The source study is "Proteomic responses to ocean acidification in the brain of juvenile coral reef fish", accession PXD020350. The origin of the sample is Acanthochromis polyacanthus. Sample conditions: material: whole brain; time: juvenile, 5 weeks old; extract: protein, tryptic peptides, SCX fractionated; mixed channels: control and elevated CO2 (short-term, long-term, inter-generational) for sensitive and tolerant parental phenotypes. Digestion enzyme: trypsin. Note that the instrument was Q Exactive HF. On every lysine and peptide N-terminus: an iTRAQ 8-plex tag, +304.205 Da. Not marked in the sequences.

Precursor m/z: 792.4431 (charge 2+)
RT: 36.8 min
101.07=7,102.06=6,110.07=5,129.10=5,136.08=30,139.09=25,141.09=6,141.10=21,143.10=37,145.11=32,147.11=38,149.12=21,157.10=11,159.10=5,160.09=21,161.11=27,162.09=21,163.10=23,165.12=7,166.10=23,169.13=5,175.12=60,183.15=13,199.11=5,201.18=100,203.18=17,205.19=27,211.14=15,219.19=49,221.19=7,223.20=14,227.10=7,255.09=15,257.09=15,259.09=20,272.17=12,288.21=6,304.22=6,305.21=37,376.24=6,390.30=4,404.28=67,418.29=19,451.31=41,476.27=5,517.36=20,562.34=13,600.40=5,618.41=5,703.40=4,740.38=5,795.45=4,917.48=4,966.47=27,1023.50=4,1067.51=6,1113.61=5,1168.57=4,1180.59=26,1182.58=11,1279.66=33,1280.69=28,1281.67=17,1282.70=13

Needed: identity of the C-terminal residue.
Arginine, i.e. R.

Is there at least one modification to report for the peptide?
No modification to report.

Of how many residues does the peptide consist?
Peptide length = 11 residues.

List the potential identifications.
VLTPEMYASLR
Estimated confidence: 99%

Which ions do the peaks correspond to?
175.12 is y1 | 288.21 is y2 | 740.38 is y6 | 966.47 is y8 | 1067.51 is y9 | 1180.59 is y10 | 404.28 is b1 | 517.36 is b2 | 618.41 is b3 | 600.40 is b3-H2O | 102.06 is imm(E) | 136.08 is imm(Y) | 305.21 is cleaved tag